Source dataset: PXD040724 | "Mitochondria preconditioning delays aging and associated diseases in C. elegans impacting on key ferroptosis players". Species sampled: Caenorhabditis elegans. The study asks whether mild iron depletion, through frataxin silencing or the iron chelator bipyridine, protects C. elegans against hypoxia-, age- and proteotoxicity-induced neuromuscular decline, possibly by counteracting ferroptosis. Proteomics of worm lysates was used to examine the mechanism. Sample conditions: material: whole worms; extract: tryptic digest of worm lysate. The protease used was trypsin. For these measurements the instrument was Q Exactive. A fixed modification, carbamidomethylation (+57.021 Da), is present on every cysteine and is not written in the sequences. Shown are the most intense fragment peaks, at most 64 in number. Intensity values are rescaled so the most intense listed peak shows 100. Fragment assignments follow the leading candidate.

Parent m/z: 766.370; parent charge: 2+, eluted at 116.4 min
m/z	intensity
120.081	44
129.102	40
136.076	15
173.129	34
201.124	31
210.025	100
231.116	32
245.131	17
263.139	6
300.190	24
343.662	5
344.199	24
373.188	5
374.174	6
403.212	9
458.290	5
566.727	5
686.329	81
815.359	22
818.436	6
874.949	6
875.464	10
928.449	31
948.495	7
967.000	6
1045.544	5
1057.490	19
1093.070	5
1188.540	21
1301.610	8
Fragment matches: 231.116 (b2), 245.131 (internal-ML), 343.662 (y6^2), 344.199 (b3), 374.174 (internal-LME), 403.212 (y3), 686.329 (y6), 815.359 (y7), 928.449 (y8), 1057.490 (y9), 1188.540 (y10), 1301.610 (y11)
Peptide: VMLMELEPGEPMR, probability 0.99
Chemical formula: C65H110N16O20S3
Theoretical neutral mass: 1530.7244 Da
Matched intensity: 44%
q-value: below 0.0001
Precursor neutral mass: 1530.725 Da